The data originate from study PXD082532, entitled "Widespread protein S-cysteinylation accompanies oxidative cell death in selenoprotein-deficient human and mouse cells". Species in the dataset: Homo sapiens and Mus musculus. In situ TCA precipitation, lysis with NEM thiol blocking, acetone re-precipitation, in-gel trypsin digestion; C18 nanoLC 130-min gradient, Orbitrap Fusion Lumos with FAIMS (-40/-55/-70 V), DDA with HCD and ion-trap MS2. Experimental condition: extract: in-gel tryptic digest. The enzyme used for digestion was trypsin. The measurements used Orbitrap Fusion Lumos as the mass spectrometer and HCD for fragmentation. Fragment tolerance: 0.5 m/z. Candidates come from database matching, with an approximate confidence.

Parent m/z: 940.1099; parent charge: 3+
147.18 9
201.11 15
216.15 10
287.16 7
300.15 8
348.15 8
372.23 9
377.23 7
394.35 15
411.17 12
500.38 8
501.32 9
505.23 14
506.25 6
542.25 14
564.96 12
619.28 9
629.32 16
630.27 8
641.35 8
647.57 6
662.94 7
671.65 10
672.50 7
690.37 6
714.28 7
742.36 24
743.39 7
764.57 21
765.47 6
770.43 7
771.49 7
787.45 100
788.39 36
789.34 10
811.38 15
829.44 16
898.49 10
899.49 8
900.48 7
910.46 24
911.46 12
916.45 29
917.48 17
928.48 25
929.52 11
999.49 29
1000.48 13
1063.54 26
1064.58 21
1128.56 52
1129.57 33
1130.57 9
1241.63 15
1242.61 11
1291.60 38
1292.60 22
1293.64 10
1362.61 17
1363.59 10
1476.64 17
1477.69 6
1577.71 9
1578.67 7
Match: AYHEQLSVAEITNAC[Nethylmaleimide]FEPANQMVK
How sure: firm, 99%
Molecular formula: C123H188N32O40S2 | Monoisotopic mass: 2817.3102 Da | Matched intensity: 81% | Observed mass: 2817.308 Da | Order not fixed by the main ion series: A1-H3, M22-V23
Identified fragments: 787.45 y7 | 1128.56 b10 | 1291.60 y10 | 788.39 y7+i | 1129.57 b10+i | 999.49 b9 | 916.45 y8 | 1063.54 y9 | 928.48 b8 | 910.46 y15^2 or b8-H2O | 742.36 b6 | 764.57 b14^2 | 1064.58 y9+i | 917.48 y8+i | 1362.61 y11 | 1476.64 y12 | 829.44 b7 | 629.32 b5 | 394.35 y7^2 | 1241.63 b11 | 811.38 b7-H2O | 505.23 y4 | 1000.48 b9+i | 564.96 b10^2 | 929.52 b8+i | 1242.61 b11+i | 898.49 y8-H2O | 1363.59 y11+i | 671.65 b12^2 | 619.28 y5 | 1577.71 y13 | 147.18 y1 | 501.32 b4 | 372.23 b3 | 500.38 b9^2 | 630.27 b5+i | 377.23 y3 | 743.39 b6+i | 714.28 a6 | 662.94 b12-H2O^2 | 770.43 y7-NH3 | 1578.67 y13+i | 690.37 y6 | 1477.69 y12+i | 506.25 y4+i